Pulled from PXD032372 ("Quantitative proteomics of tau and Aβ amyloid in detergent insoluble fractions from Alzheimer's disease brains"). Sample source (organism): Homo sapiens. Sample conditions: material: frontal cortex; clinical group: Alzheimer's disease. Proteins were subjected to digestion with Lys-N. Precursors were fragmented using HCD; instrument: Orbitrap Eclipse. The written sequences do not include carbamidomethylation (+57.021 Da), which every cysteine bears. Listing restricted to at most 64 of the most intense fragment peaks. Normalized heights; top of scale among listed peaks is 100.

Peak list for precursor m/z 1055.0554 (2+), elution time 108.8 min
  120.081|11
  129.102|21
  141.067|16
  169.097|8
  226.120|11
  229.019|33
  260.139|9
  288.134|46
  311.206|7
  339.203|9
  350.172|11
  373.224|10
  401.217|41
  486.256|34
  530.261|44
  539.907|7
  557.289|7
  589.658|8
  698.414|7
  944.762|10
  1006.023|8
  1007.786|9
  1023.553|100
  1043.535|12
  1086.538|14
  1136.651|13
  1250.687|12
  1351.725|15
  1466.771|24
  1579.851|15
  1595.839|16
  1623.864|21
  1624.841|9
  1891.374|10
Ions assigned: 486.26: y5, 1023.55: y10, 1136.65: y11 +L, 1250.69: y12 +N, 1351.73: y13 +T, 1466.77: y14 +D, 1579.85: y15 +L, 141.07: b1 +(+43.01)-P, 288.13: b2 +F, 401.22: b3 +L, 530.26: b4 +E, 1086.54: b9, 1623.86: b14, 260.14: a2, 373.22: a3, 169.10: internal PA, 226.12: internal PAG, 339.20: internal PAGL, 120.08: imm F
Candidate peptides:
- (+43.01)-PFLELDTNLPANRVPAGLE	0.85
Elemental formula: C94H149N25O30
Monoisotopic mass: 2108.0902 Da
Mass error: +2.9 ppm
Explained intensity: 72%
Bond coverage: 10 of 18